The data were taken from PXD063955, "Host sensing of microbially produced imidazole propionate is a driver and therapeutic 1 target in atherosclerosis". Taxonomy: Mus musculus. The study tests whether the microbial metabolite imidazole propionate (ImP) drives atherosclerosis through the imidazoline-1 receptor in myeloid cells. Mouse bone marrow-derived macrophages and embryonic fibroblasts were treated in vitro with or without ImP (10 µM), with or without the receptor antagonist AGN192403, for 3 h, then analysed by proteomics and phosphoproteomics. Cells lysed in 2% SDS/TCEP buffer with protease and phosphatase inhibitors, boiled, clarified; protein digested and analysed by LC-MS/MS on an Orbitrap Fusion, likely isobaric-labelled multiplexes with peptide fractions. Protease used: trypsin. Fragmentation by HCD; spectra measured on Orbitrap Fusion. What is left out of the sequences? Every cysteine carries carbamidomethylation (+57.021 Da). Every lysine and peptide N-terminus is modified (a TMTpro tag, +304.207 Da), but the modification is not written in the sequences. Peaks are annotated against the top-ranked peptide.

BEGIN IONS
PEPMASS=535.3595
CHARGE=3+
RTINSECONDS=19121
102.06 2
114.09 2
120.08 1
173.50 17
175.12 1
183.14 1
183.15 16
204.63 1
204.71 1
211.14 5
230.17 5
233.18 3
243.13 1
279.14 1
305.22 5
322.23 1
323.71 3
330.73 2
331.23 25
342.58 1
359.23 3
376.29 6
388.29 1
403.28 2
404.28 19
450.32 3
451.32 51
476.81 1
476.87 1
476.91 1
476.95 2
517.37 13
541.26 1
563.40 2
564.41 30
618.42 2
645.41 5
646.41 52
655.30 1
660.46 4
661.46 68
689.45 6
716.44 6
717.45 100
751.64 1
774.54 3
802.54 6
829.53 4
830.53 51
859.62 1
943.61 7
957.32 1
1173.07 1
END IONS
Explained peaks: 102.06 = immonium E | 183.15 = int(LP-CO) | 211.14 = int(LP) | 243.13 = int(LE) | 305.22 = cleaved tag | 331.23 = y3++ | 376.29 = a1 | 404.28 = b1 | 451.32 = y1 | 517.37 = b2 | 564.41 = y2 | 618.42 = a3 | 646.41 = b3 | 661.46 = y3 | 689.45 = a4 | 717.45 = b4 | 774.54 = y4 | 802.54 = precursor++ | 830.53 = b5 | 943.61 = b6
Leading candidate: VLEALLPLK - 99%
Modifications: only the fixed ones | Calculated monoisotopic mass: 1603.0570 Da | Mass error: -0.2 ppm | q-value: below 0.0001 | Taxon: Mus musculus | Stretches of unproven order: none